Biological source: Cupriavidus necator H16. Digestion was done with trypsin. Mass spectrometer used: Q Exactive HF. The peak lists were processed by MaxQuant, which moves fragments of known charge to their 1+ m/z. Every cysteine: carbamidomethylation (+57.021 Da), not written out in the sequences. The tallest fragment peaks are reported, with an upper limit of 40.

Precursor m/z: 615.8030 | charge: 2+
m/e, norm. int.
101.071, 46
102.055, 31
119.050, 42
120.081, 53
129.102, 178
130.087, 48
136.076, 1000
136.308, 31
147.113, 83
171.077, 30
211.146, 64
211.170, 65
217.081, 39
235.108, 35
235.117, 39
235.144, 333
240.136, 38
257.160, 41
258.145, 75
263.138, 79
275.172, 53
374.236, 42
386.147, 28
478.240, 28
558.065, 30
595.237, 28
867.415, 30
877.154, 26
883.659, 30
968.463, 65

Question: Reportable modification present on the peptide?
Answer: None.

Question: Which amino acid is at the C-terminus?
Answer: K, lysine.

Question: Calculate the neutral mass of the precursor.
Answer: 1229.591 Da, from (m/z − 1.00728) × 2.

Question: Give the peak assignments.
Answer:
| m/z | ion |
|---|---|
| 147.113 | y1 +K |
| 275.172 | y2 +Q |
| 374.236 | y3 +V |
| 867.415 | y7 |
| 968.463 | y8 +T |
| 263.138 | b2 +VY |
| 129.102 | y1-H2O |
| 130.087 | y1-NH3 |
| 257.160 | y2-H2O |
| 258.145 | y2-NH3 |
| 235.144 | a2 |
| 217.081 | internal TD |
| 101.071 | Imm-Q |
| 136.076 | Imm-Y |

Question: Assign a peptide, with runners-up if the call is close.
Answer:
1. VYTDSQYVQK	99%

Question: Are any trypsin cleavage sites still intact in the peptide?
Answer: The peptide contains none.